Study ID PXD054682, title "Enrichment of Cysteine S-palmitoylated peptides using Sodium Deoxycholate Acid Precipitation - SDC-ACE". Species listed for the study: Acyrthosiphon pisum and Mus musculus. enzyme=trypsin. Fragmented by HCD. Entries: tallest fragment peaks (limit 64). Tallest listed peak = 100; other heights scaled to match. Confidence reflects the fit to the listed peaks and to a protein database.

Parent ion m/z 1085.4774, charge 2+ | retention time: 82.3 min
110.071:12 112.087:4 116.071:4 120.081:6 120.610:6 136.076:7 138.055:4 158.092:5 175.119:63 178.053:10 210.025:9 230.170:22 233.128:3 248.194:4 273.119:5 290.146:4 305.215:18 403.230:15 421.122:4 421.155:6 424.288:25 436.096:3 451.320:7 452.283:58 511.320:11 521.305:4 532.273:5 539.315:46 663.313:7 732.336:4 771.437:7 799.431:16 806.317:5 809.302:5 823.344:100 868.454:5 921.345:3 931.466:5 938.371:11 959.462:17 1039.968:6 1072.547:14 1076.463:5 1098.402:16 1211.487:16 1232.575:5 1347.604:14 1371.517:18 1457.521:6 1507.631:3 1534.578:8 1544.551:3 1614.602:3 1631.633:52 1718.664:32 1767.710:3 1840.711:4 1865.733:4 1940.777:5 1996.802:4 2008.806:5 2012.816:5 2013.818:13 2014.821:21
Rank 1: (+304.21)-FSPYC(+57.02)LC(+57.02)DC(+57.02)MELDR
Probability correct: 99%
Alternative assignments: none
PTMs: a TMTpro tag on the N-terminus, carbamidomethylation on C5, carbamidomethylation on C7 and carbamidomethylation on C9
Calculated mass: 2168.9324 Da
Intensity explained: 80%
Backbone bonds with an ion: 13 of 13
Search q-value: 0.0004
Protein match: Tuberin (Tsc2, Q61037)
Protein positions: 640-653
Observed mass: 2168.940 Da
Order not shown by the fragments: none
Fragment ions:
175.119: y1 +R
290.146: y2 +D
403.230: y3 +L
532.273: y4 +E
663.313: y5 +M
823.344: y6 +C(+57.02)
938.371: y7 +D
1098.402: y8 +C(+57.02)
1211.487: y9 +L
1371.517: y10 +C(+57.02)
1534.578: y11 +Y
1631.633: y12 +P
1718.664: y13 +S
452.283: b1 +(+304.21)-F
539.315: b2 +S
799.431: b4 +PY
959.462: b5 +C(+57.02)
1072.547: b6 +L
1232.575: b7 +C(+57.02)
1347.604: b8 +D
1507.631: b9 +C(+57.02)
1767.710: b11 +ME
158.092: y1-17
273.119: y2-17
806.317: y6-17
921.345: y7-17
1614.602: y12-17
521.305: b2-18
424.288: a1
511.320: a2
771.437: a4
931.466: a5
1076.463: precursor-18^2
421.122: C(+57.02)ME internal
421.155: PYC(+57.02) internal
436.096: C(+57.02)DC(+57.02) internal
809.302: PYC(+57.02)LC(+57.02)D internal
112.087: R-17 immonium
120.081: F immonium
136.076: Y immonium
305.215: cleaved tag